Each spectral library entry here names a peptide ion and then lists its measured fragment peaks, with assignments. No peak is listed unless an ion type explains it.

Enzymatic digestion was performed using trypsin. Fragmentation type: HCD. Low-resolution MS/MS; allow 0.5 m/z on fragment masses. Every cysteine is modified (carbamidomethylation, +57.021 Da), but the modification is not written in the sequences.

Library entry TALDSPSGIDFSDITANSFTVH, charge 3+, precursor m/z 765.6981
145.13; 43 = a2
156.04; 100 = y1
173.00; 47 = b2
255.15; 30 = y2
286.10; 29 = b3
401.22; 21 = b4
470.15; 80 = b5-H2O
488.28; 31 = b5
503.09; 17 = y4
590.30; 25 = y5
596.14; 18 = y11 2+ or b12 2+
654.27; 30 = b13 2+ or b7-H2O
704.34; 66 = y6
711.25; 33 = b8-H2O
729.31; 24 = b8
876.27; 96 = y8
904.46; 12 = y17 2+
957.32; 25 = b10
1104.43; 25 = y10 or b11
1191.53; 18 = y11 or b12
Assignment confidence: very high

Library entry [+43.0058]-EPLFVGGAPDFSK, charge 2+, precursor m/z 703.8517
120.05; 50 = immonium F
173.07; 16 = b1
270.03; 29 = b2
381.20; 14 = y3
383.11; 19 = b3
439.20; 10 = y9 2+
593.29; 94 = y5
721.31; 17 = y7
743.29; 10 = b7
761.29; 55 = y8-NH3
762.41; 32 = y8-NH3 isotope
778.32; 100 = y8
779.16; 22 = y8 isotope
877.27; 37 = y9
1024.41; 46 = y10
1025.52; 10 = y10 isotope
Assignment confidence: high

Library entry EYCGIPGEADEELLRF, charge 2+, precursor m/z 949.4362
265.05; 5 = a2
275.09; 3 = b2-H2O
293.09; 2 = b2
305.14; 2 = y2-NH3
435.07; 7 = b3-H2O
453.11; 3 = b3
492.21; 2 = b4-H2O
510.15; 5 = b4
548.18; 3 = y4
595.21; 4 = a5
638.26; 2 = y11 2+
677.29; 3 = y5
678.39; 1 = y5 isotope
806.41; 13 = y6
921.44; 3 = y7
992.42; 10 = y8
1121.57; 2 = y9
1178.41; 5 = y10
1258.46; 2 = y11-NH3
1275.57; 100 = y11
1276.57; 46 = y11 isotope
1445.70; 7 = y13
1446.58; 1 = y13 isotope
Assignment confidence: very high